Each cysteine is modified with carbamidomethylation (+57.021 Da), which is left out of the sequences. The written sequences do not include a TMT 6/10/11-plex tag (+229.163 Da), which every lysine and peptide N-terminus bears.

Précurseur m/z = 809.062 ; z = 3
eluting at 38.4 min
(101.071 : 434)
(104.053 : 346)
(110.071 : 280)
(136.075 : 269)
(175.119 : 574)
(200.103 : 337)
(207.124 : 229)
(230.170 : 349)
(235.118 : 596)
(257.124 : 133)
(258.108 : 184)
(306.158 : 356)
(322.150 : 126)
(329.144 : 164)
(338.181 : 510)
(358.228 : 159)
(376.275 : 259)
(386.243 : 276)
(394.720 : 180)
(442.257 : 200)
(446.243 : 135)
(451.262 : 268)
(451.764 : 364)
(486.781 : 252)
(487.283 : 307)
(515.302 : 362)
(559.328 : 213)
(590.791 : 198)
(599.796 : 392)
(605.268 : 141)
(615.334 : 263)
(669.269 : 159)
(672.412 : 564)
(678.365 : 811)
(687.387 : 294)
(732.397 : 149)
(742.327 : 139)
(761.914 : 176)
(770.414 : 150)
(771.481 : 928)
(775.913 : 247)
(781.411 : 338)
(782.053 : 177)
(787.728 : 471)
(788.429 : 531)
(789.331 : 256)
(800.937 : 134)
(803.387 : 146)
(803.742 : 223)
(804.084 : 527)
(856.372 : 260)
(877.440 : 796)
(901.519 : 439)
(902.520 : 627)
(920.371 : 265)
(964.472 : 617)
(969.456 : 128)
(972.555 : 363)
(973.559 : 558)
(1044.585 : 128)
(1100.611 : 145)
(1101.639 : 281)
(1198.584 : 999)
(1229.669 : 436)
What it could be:
  QITDTIAQEYINHSM[+15.9949]EMR (likely, 80%)
  QITDTIAQEYINHSMEM[+15.9949]R (unlikely, 15%)
Positional isomers that this scan does not fully resolve.
Protein match: Polysaccharide biosynthesis tyrosine autokinase (E8L03_20185, A0ABX6NK86) | Protein's organism: Oceanidesulfovibrio marinus
Identified fragments for the first candidate:
101.071	imm. Q
104.053	imm. M
110.071	imm. H
136.075	imm. Y
175.119	y_1
230.170	cleaved tag
306.158	y_2
329.144	int AQE
358.228	b_1
605.268	y_5-CH4SO
669.269	y_5
687.387	b_4
742.327	y_6-CH4SO
787.728	precursor-CH4SO(3+)
788.429	b_5
803.387	precursor-NH3(3+)
856.372	y_7-CH4SO
901.519	b_6
920.371	y_7
969.456	y_8-CH4SO
972.555	b_7
1100.611	b_8
Probable second peptide in the scan: SELIVMAQQPHSPIAEEYR [z=3] - y_2 338.181, b_2 446.243, b_3 559.328, b_4 672.412, b_5 771.481, y_7 877.440, b_6 902.520, y_8 964.472, b_7 973.559, y_10 1198.584, b_9 1229.669

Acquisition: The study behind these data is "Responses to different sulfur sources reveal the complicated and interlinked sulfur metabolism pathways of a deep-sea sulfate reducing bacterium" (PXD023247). The biological material was derived from Oceanidesulfovibrio marinus. Recorded for this sample: run type: fraction series; strain: CS1; material: cells. Enzyme: trypsin. Mass spectrometer: Q Exactive Plus. Fragmentation method: HCD.